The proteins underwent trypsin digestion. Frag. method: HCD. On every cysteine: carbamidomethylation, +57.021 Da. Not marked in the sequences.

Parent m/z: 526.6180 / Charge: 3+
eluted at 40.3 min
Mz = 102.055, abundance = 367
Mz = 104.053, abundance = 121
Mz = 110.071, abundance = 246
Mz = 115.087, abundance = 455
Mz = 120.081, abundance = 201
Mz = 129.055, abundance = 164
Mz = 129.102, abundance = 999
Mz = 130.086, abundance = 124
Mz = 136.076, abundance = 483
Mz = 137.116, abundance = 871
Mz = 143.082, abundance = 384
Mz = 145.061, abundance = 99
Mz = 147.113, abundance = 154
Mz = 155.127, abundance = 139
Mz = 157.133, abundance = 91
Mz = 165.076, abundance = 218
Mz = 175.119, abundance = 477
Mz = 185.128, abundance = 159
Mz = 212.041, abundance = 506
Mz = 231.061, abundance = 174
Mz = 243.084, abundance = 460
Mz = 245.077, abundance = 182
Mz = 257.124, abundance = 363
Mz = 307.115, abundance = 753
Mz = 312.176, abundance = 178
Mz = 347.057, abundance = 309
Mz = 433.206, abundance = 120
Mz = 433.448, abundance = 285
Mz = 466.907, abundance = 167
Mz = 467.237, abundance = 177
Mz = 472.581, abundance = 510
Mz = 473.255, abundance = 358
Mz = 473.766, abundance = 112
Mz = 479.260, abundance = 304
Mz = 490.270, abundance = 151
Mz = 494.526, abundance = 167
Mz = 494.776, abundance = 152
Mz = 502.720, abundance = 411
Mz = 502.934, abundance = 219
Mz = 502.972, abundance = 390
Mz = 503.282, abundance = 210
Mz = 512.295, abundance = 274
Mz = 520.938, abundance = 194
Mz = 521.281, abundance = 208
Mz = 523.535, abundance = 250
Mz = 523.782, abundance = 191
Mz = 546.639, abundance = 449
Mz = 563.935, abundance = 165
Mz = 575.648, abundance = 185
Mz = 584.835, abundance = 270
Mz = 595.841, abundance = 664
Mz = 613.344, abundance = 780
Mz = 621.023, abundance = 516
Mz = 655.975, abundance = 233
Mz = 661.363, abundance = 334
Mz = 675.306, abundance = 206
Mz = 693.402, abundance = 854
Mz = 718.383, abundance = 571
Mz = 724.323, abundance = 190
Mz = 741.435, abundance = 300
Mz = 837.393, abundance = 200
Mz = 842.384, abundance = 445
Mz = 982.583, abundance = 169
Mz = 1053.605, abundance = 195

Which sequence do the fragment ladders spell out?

At charge 3+, a precursor m/z of 526.6180 gives a neutral mass of 1576.832 Da.

y series from the C-terminal end, starting value H2O + H+ (19.018):
y1 175.119: +156.101 = R
y2 312.176: +137.057 = H
y4 512.295: +200.119 = possibly L/I + S, or T + V (order not shown)
y5 613.344: +101.049 = T
y6 741.435: +128.091 = K
y8 982.583: +241.148 = possibly L/I + Q (order not shown)
y9 1053.605: +71.022 = A
Intact peptide (MH+) less the final y ion: 524.23 = a stretch of undetermined residues

The b ladder begins at 1.007 (a proton) and is read from the N-terminus:
b2 143.082: +142.075 = a gap consistent with A + A
b3 257.124: +114.042 = N
b? 724.323: +467.199 = a stretch of undetermined residues
b? 837.393: +113.070 = L/I

Joining the ladders at b 257.124 and y 1053.605: 268.12 = possibly H + M (order not shown)
Joining the ladders at b 724.323 and y 982.583: 128.06 = Q

From these steps alone: [142.075]N[268.12]AQLKT[200.119]HR. L stands for leucine or isoleucine, which have the same mass.

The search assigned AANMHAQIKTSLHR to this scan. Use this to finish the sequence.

142.075 Da is AA, whose residues add up to 142.074.
268.12 Da is MH, whose residues add up to 268.099.
200.119 Da is SL, whose residues add up to 200.116.
Calculated mass 1576.826 Da; observed 1576.832 Da.

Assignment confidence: 99%
Marked peaks: 104.053 = imm. M, 110.071 = imm. H, 115.087 = a2, 143.082 = b2, 175.119 = y1, 257.124 = b3, 312.176 = y2, 479.260 = y12³⁺, 502.934 = y13³⁺, 512.295 = y4, 520.938 = precursor-NH3³⁺, 595.841 = y10²⁺, 613.344 = y5, 661.363 = y11²⁺, 718.383 = y12²⁺, 724.323 = b7, 741.435 = y6, 837.393 = b8, 982.583 = y8, 1053.605 = y9